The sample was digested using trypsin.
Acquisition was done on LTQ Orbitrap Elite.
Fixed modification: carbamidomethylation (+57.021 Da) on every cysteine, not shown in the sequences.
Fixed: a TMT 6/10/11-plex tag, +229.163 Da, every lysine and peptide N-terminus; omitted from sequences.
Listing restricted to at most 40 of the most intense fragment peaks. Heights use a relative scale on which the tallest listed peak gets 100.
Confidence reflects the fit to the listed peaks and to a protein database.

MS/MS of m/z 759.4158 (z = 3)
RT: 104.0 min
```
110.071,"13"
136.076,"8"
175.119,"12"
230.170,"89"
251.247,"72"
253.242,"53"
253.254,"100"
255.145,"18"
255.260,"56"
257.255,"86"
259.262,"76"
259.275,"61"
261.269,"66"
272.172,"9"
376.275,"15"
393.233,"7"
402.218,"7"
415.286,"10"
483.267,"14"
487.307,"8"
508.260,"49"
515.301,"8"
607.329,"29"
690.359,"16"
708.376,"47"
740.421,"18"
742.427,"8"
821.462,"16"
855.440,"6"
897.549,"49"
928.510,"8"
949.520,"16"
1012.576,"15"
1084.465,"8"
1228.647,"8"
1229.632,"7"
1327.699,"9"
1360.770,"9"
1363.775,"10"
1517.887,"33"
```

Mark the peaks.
[(175.119, "y1 +R"), (272.172, "y2 +P"), (483.267, "y4 +PN"), (897.549, "y6 +GK"), (1012.576, "y7 +N[Deamidated]"), (1228.647, "y9 +TD"), (393.233, "b1 +Y"), (508.260, "b2 +D"), (607.329, "b3 +V"), (708.376, "b4 +T"), (821.462, "b5 +I"), (949.520, "b6 +Q"), (255.145, "y2-17"), (690.359, "b4-18"), (136.076, "imm Y"), (230.170, "whole tag")]

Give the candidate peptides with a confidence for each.
1. YDVTIQVTDN[Deamidated]GKPNPR | 0.98

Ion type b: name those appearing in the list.
b1, b2, b3, b4, b5 and b6.

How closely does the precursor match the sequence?
Theoretical m/z 759.4144; mass error +1.8 ppm.